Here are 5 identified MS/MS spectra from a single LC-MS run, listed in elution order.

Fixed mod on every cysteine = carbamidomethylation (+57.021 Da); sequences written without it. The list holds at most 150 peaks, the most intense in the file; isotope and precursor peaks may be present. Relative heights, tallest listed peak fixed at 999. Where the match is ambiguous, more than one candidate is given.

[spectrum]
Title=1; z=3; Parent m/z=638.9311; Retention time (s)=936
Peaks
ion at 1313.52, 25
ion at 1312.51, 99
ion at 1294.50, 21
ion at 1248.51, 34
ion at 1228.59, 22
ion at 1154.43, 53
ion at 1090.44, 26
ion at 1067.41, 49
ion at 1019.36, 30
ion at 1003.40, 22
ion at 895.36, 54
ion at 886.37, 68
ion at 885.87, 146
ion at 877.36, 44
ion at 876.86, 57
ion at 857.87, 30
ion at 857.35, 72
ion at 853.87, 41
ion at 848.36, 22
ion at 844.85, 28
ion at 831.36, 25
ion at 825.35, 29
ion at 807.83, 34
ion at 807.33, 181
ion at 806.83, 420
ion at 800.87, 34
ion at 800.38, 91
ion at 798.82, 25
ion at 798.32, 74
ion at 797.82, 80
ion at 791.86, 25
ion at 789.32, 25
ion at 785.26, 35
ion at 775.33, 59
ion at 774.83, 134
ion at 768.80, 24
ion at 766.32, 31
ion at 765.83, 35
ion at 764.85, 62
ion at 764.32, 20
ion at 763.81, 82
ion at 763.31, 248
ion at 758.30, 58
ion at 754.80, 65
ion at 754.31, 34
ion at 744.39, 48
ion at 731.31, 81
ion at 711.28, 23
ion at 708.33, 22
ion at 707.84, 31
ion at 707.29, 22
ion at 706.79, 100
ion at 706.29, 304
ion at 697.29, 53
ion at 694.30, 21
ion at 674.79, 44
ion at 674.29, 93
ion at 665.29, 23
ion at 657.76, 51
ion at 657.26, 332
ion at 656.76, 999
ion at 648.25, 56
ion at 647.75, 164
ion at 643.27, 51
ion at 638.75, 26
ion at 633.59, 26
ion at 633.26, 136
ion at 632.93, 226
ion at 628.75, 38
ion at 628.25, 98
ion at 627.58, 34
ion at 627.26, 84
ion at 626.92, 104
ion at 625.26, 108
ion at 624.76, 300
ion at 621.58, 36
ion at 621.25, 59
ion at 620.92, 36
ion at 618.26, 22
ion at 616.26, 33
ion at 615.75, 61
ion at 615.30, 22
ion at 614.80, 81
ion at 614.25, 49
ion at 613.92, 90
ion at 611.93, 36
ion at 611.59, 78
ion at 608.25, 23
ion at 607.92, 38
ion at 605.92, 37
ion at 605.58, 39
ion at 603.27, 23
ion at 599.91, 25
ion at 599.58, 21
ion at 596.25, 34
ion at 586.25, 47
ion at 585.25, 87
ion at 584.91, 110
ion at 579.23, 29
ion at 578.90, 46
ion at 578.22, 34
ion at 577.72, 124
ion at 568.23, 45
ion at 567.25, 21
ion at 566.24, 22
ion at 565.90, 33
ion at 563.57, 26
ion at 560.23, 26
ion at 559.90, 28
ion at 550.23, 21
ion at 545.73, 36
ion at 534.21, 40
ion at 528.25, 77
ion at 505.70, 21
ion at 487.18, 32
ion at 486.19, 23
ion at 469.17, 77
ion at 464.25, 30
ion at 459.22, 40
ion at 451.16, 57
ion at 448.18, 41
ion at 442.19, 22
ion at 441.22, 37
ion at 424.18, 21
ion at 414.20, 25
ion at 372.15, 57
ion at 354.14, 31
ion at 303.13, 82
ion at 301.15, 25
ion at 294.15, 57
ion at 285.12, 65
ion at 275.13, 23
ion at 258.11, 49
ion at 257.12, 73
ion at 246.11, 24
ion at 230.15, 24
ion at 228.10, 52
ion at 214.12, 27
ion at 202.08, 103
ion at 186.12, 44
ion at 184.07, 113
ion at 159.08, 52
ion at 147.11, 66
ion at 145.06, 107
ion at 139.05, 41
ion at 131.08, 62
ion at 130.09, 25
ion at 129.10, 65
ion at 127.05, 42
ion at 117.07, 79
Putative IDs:
#1 GSGTSNVGTSGDHDDSFM(ox)K [secure, 99%]
Peak labels:
mz,ion
117.07,a2+
127.05,b2-H2O+
129.10,y1-H2O+
130.09,y1-NH3+
131.08,internal GT-CO
145.06,b2+
147.11,y1+
159.08,internal GT
184.07,b3-H2O+
186.12,internal NV-CO
202.08,b3+
214.12,internal NV
228.10,internal SGT-H2O
230.15,y2-CH4SO+
246.11,internal SGT
275.13,a4+
285.12,b4-H2O+
294.15,y2+
301.15,internal SNV
303.13,b4+
372.15,b5-H2O+
441.22,y3+
448.18,y7++
464.25,y4-CH4SO+
486.19,b6-H2O+
487.18,b6-NH3+
505.70,y8++
528.25,y4+
534.21,y9++
545.73,y10-CH4SO++
577.72,y10++
578.22,y10++ isotope
596.25,y11-CH4SO++
603.27,b7+
624.76,y12-CH4SO++
625.26,y12-CH4SO++ isotope
628.25,y11++
628.75,y11++ isotope
632.93,parent-H2O+++
633.26,parent-H2O+++ isotope
633.59,parent-H2O+++ 2nd isotope
643.27,y5+
647.75,y12-H2O++
648.25,y12-H2O++ isotope
656.76,y12++
657.26,y12++ isotope
657.76,y12++ 2nd isotope
674.29,y13-CH4SO++
674.79,y13-CH4SO++ isotope
694.30,y6-CH4SO+
697.29,y13-H2O++
706.29,y13++
706.79,y13++ isotope
707.29,y13++ 2nd isotope
731.31,y14-CH4SO++
754.31,y14-H2O++
754.80,y14-NH3++
758.30,y6+
763.31,y14++
763.81,y14++ isotope
764.32,y14++ 2nd isotope
774.83,y15-CH4SO++
775.33,y15-CH4SO++ isotope
797.82,y15-H2O++
798.32,y15-H2O++ isotope
798.82,y15-H2O++ 2nd isotope
806.83,y15++
807.33,y15++ isotope
807.83,y15++ 2nd isotope
825.35,y16-CH4SO++
831.36,y7-CH4SO+
853.87,y17-CH4SO++
857.35,y16++
857.87,y16++ isotope
876.86,y17-H2O++
877.36,y17-H2O++ isotope
885.87,y17++
886.37,y17++ isotope
895.36,y7+
1003.40,b12-NH3+
1067.41,y9+
1090.44,y10-CH4SO+
1154.43,y10+
1248.51,y12-CH4SO+
1294.50,y12-H2O+
1312.51,y12+
1313.52,y12+ isotope

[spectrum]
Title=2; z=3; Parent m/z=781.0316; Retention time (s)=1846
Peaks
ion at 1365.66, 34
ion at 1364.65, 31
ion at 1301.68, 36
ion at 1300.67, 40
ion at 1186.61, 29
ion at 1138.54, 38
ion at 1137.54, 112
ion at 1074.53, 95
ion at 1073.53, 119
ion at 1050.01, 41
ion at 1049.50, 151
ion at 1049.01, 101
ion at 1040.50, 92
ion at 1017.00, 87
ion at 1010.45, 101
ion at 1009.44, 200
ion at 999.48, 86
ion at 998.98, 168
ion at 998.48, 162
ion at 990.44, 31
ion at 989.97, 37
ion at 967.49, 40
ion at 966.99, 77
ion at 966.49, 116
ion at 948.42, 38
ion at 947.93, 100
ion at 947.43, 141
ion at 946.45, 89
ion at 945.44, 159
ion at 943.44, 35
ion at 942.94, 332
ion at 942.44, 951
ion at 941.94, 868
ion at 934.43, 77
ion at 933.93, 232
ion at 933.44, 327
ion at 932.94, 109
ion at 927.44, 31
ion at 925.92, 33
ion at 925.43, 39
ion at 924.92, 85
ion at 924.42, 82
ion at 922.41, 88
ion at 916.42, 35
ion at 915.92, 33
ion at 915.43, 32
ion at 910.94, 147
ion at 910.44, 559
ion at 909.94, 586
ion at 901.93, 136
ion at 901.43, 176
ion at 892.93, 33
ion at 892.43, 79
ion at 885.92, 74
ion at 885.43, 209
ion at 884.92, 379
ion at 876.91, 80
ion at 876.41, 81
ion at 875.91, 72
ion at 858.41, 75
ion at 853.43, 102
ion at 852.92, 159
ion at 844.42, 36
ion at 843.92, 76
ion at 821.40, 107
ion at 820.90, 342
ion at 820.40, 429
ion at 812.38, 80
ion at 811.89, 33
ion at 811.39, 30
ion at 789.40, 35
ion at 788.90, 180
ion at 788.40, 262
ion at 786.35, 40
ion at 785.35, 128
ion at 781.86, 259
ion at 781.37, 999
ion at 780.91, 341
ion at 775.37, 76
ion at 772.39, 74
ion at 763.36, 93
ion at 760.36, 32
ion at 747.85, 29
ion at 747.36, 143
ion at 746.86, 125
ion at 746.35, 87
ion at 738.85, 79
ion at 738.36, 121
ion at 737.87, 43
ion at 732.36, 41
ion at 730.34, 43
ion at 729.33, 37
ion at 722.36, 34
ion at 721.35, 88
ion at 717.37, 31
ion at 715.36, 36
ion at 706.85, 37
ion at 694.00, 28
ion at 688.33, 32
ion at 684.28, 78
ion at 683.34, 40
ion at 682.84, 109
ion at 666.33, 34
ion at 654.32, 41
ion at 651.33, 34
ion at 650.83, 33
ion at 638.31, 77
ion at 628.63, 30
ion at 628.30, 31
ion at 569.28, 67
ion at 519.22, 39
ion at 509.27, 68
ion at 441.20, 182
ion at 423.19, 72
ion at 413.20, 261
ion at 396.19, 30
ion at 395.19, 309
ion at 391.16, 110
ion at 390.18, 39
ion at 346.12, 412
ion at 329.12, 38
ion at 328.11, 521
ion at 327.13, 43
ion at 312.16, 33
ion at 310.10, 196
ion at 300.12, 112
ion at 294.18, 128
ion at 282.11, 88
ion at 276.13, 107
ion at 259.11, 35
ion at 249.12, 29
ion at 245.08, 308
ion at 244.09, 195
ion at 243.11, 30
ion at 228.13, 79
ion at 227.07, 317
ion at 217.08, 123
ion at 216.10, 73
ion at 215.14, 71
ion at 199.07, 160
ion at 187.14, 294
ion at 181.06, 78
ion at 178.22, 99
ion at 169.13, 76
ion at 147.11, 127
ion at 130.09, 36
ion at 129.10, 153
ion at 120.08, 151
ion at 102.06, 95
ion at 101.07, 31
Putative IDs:
#1 EDTINEFQNLKSHM(ox)ENTFK [secure, 99%]
Peak labels:
mz,ion
101.07,immonium Q
102.06,a1+
120.08,immonium F
129.10,y1-H2O+
130.09,y1-NH3+
147.11,y1+
187.14,internal TI-CO
215.14,internal TI
216.10,internal NT
217.08,a2+
227.07,b2-H2O+
228.13,internal IN
243.11,internal QN
244.09,internal NE
245.08,b2+
249.12,internal TF
276.13,internal FQ
294.18,y2+
328.11,b3-H2O+
329.12,b3-H2O+ isotope
346.12,b3+
390.18,internal FQN
391.16,internal NEF
441.20,b4-H2O+
509.27,y4+
519.22,internal NEFQ
569.28,y9++
638.31,y5+
650.83,y11-CH4SO++
651.33,y11-CH4SO++ isotope
682.84,y11++
683.34,y11++ isotope
684.28,b6-H2O+
721.35,y6-CH4SO+
722.36,y6-CH4SO+ isotope
737.87,y12-H2O++
738.36,y12-NH3++
738.85,y12-NH3++ isotope
746.86,y12++
747.36,y12++ isotope
747.85,y12++ 2nd isotope
785.35,y6+
786.35,y6+ isotope
788.40,y13-CH4SO++
788.90,y13-CH4SO++ isotope
789.40,y13-CH4SO++ 2nd isotope
811.39,y13-H2O++
811.89,y13-NH3++
820.40,y13++
820.90,y13++ isotope
821.40,y13++ 2nd isotope
852.92,y14-CH4SO++
853.43,y14-CH4SO++ isotope
858.41,y7-CH4SO+
875.91,y14-H2O++
876.41,y14-H2O++ isotope
876.91,y14-H2O++ 2nd isotope
884.92,y14++
885.43,y14++ isotope
885.92,y14++ 2nd isotope
909.94,y15-CH4SO++
910.44,y15-CH4SO++ isotope
910.94,y15-CH4SO++ 2nd isotope
922.41,y7+
932.94,y15-H2O++
933.44,y15-NH3++
933.93,y15-NH3++ isotope
934.43,y15-NH3++ 2nd isotope
941.94,y15++
942.44,y15++ isotope
942.94,y15++ 2nd isotope
943.44,y15++ 3rd isotope
945.44,y8-CH4SO+
946.45,y8-CH4SO+ isotope
966.49,y16-CH4SO++
966.99,y16-CH4SO++ isotope
967.49,y16-CH4SO++ 2nd isotope
989.97,y16-NH3++
998.48,y16++
998.98,y16++ isotope
999.48,y16++ 2nd isotope
1009.44,y8+
1010.45,y8+ isotope
1017.00,y17-CH4SO++
1040.50,y17-NH3++
1049.01,y17++
1049.50,y17++ isotope
1050.01,y17++ 2nd isotope
1073.53,y9-CH4SO+
1074.53,y9-CH4SO+ isotope
1137.54,y9+
1138.54,y9+ isotope
1186.61,y10-CH4SO+
1300.67,y11-CH4SO+
1301.68,y11-CH4SO+ isotope
1364.65,y11+
1365.66,y11+ isotope

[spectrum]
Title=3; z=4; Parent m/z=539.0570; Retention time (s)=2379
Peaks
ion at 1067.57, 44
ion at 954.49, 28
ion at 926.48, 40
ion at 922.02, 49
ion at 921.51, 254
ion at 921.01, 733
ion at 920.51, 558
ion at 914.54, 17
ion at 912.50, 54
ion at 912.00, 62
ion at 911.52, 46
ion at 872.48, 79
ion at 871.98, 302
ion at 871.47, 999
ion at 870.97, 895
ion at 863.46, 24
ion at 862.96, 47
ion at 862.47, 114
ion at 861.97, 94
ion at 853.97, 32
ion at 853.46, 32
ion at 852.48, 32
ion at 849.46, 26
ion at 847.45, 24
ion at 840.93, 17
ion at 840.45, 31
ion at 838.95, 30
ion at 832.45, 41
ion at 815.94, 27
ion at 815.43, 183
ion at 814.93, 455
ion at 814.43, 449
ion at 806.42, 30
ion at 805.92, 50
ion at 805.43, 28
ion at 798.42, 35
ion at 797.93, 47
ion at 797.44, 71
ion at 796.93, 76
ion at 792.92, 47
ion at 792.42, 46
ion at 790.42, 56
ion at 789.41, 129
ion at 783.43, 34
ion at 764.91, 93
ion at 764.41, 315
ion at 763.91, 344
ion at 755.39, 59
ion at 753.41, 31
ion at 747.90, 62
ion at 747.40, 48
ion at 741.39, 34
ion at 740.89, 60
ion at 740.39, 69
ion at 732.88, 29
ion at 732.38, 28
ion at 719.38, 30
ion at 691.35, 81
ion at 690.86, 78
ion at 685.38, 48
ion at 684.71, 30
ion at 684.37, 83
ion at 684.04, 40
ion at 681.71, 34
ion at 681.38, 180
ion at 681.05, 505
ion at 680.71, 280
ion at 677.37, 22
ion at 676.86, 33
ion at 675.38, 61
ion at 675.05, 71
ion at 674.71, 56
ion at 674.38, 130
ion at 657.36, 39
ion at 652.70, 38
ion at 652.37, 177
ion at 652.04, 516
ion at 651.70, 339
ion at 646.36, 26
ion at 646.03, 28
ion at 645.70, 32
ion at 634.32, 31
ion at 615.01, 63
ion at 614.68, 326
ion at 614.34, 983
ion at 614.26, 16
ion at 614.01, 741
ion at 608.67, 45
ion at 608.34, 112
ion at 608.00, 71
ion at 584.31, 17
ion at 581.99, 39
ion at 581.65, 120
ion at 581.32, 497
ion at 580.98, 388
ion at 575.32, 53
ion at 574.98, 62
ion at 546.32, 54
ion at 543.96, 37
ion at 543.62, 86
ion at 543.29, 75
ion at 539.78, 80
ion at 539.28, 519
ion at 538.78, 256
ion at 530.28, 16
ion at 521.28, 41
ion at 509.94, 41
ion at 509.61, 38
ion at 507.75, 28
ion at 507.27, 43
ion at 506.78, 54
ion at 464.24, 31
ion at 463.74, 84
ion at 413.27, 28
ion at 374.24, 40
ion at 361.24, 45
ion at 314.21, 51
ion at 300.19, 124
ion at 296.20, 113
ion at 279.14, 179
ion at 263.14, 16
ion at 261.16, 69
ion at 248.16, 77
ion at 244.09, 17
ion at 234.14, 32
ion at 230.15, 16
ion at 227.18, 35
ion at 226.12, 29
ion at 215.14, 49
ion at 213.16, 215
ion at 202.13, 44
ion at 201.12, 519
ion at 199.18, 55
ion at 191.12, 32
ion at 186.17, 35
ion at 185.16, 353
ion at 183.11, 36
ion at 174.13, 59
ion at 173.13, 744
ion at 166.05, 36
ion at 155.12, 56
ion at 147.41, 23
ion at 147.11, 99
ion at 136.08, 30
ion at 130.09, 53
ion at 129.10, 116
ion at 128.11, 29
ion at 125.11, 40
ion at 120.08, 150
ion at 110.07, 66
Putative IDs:
#1 LSIVLTPRFLSHDQGQLTK [secure, 99%]
Peak labels:
mz,ion
110.07,immonium H
120.08,immonium F
129.10,y1-H2O+
130.09,y1-NH3+
147.11,y1+
173.13,a2+
174.13,a2+ isotope
183.11,b2-H2O+
185.16,internal IV-CO
186.17,internal IV-CO isotope
201.12,b2+
202.13,b2+ isotope
213.16,internal IV
215.14,internal LT
230.15,y2-H2O+
244.09,internal DQ
248.16,y2+
261.16,internal FL
296.20,b3-H2O+
300.19,internal SIV
314.21,b3+
361.24,y3+
413.27,b4+
463.74,y8++
464.24,y8++ isotope
509.61,y13+++
509.94,y13+++ isotope
543.29,y14+++
543.62,y14+++ isotope
543.96,y14+++ 2nd isotope
546.32,y5+
580.98,y15+++
581.32,y15+++ isotope
581.65,y15+++ 2nd isotope
581.99,y15+++ 3rd isotope
614.01,y16+++
614.34,y16+++ isotope
614.68,y16+++ 2nd isotope
615.01,y16+++ 3rd isotope
651.70,y17+++
652.04,y17+++ isotope
652.37,y17+++ 2nd isotope
652.70,y17+++ 3rd isotope
657.36,y6-NH3+
674.38,y6+
675.38,y6+ isotope
680.71,y18+++
681.05,y18+++ isotope
681.38,y18+++ 2nd isotope
681.71,y18+++ 3rd isotope
755.39,y13-NH3++
763.91,y13++
764.41,y13++ isotope
764.91,y13++ 2nd isotope
789.41,y7+
790.42,y7+ isotope
805.43,y14-H2O++
805.92,y14-NH3++
806.42,y14-NH3++ isotope
814.43,y14++
814.93,y14++ isotope
815.43,y14++ 2nd isotope
815.94,y14++ 3rd isotope
861.97,y15-H2O++
862.47,y15-H2O++ isotope
862.96,y15-H2O++ 2nd isotope
863.46,y15-H2O++ 3rd isotope
870.97,y15++
871.47,y15++ isotope
871.98,y15++ 2nd isotope
872.48,y15++ 3rd isotope
912.00,y16-NH3++
912.50,y16-NH3++ isotope
920.51,y16++
921.01,y16++ isotope
921.51,y16++ 2nd isotope
922.02,y16++ 3rd isotope

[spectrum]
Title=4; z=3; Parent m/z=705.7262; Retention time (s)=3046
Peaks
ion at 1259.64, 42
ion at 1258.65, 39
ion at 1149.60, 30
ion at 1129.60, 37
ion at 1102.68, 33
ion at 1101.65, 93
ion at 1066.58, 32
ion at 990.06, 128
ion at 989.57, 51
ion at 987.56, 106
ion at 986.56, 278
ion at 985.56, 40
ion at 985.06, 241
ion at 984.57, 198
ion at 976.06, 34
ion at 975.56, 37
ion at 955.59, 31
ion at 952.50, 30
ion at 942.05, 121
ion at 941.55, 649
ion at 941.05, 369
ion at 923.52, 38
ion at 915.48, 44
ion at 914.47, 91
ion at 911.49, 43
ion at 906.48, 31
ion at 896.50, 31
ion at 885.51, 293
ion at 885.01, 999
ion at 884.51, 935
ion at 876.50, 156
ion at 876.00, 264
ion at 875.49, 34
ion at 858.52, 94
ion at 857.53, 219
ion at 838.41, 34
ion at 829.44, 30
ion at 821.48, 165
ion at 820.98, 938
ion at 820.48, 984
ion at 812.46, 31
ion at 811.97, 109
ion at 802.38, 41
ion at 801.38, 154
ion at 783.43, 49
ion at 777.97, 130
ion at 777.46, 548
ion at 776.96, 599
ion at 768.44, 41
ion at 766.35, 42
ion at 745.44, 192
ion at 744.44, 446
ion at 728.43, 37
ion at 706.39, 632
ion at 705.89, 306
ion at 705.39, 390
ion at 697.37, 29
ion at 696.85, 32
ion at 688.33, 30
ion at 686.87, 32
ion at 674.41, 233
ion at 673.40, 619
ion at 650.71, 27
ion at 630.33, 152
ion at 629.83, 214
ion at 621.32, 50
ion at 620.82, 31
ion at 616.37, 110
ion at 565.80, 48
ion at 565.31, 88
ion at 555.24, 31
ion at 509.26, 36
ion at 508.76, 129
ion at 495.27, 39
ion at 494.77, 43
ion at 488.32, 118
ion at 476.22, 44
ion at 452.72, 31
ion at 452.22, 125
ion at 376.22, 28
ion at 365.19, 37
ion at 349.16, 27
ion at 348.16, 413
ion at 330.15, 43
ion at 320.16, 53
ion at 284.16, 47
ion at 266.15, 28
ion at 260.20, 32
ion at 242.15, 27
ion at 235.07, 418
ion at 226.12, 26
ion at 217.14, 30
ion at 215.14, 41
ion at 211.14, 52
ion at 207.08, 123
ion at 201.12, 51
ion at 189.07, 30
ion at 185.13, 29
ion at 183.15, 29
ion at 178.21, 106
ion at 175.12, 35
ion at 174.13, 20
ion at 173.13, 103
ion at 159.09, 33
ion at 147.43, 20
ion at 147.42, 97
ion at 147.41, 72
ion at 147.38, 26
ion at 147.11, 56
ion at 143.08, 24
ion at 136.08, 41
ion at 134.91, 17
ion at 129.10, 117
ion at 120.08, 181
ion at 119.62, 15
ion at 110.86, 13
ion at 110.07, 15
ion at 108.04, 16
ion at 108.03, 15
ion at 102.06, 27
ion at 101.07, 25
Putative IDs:
#1 M(ox)SLQSPSRLLELAGQSLLR [secure, 99%]
Peak labels:
mz,ion
101.07,immonium Q
102.06,immonium E
173.13,internal SL-CO
175.12,y1+
185.13,internal LA
201.12,internal SL
207.08,a2+
235.07,b2+
242.15,internal LQ
284.16,b3-CH4SO+
320.16,a3+
330.15,b3-H2O+
348.16,b3+
349.16,b3+ isotope
452.22,b8++
452.72,b8++ isotope
476.22,b4+
488.32,y4+
508.76,b9++
509.26,b9++ isotope
565.31,b10++
565.80,b10++ isotope
616.37,y5+
620.82,b11-H2O++
621.32,b11-NH3++
629.83,b11++
630.33,b11++ isotope
673.40,y6+
674.41,y6+ isotope
728.43,y13++
744.44,y7+
745.44,y7+ isotope
768.44,y14-NH3++
776.96,y14++
777.46,y14++ isotope
777.97,y14++ 2nd isotope
811.97,y15-NH3++
812.46,y15-NH3++ isotope
820.48,y15++
820.98,y15++ isotope
821.48,y15++ 2nd isotope
857.53,y8+
858.52,y8+ isotope
875.49,y16-H2O++
876.00,y16-NH3++
876.50,y16-NH3++ isotope
884.51,y16++
885.01,y16++ isotope
885.51,y16++ 2nd isotope
941.05,y17++
941.55,y17++ isotope
942.05,y17++ 2nd isotope
975.56,y18-H2O++
976.06,y18-H2O++ isotope
984.57,y18++
985.06,y18++ isotope
985.56,y18++ 2nd isotope
986.56,y9+
987.56,y9+ isotope
1129.60,b10+
1258.65,b11+
1259.64,b11+ isotope

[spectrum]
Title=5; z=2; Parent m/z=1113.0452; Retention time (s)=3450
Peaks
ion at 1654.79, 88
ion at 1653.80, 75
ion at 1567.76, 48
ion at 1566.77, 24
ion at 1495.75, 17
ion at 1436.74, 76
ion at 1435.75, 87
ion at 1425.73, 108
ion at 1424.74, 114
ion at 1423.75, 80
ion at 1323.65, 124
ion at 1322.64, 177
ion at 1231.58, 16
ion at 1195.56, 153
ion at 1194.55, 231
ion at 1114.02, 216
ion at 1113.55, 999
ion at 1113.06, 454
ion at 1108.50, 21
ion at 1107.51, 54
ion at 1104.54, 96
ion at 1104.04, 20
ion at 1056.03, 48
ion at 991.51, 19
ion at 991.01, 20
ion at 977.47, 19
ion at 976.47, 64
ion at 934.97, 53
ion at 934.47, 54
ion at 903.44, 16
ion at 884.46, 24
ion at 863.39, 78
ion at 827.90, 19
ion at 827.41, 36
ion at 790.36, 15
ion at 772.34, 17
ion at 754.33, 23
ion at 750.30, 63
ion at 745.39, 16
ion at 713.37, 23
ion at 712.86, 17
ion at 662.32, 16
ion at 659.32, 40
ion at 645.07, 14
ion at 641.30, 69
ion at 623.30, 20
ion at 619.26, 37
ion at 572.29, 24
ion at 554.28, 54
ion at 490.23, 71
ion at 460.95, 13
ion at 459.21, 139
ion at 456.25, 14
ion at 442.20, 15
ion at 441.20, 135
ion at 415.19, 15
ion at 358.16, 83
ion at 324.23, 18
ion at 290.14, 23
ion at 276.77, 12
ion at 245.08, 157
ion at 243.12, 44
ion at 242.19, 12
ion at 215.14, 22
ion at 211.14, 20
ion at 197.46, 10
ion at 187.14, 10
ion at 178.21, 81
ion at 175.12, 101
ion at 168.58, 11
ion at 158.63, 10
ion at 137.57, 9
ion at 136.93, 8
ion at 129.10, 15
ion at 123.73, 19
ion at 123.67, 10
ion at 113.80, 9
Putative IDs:
#1 DEITLSMLKSMLLMEAEDR [secure, 99%]
Peak labels:
mz,ion
175.12,y1+
187.14,internal IT-CO
215.14,internal IT
242.19,internal LK
245.08,b2+
290.14,y2+
358.16,b3+
441.20,b4-H2O+
442.20,b4-H2O+ isotope
459.21,b4+
490.23,y4+
572.29,b5+
619.26,y5+
641.30,b6-H2O+
659.32,b6+
750.30,y6+
772.34,b7-H2O+
790.36,b7+
827.41,y14++
827.90,y14++ isotope
863.39,y7+
903.44,b8+
934.47,y16++
934.97,y16++ isotope
976.47,y8+
977.47,y8+ isotope
991.01,y17++
991.51,y17++ isotope
1104.04,parent-H2O++
1104.54,parent-NH3++
1107.51,y9+
1108.50,y9+ isotope
1113.06,parent++
1113.55,parent++ isotope
1194.55,y10+
1195.56,y10+ isotope
1231.58,b11-H2O+
1322.64,y11+
1323.65,y11+ isotope
1435.75,y12+
1436.74,y12+ isotope
1566.77,y13+
1653.80,y14+
1654.79,y14+ isotope

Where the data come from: Recorded for this sample: run type: standard; material: synthetic tryptic peptide pool. Mass spectrometer Orbitrap Fusion ETD, fragmentation HCD. The peptides are synthetic standards.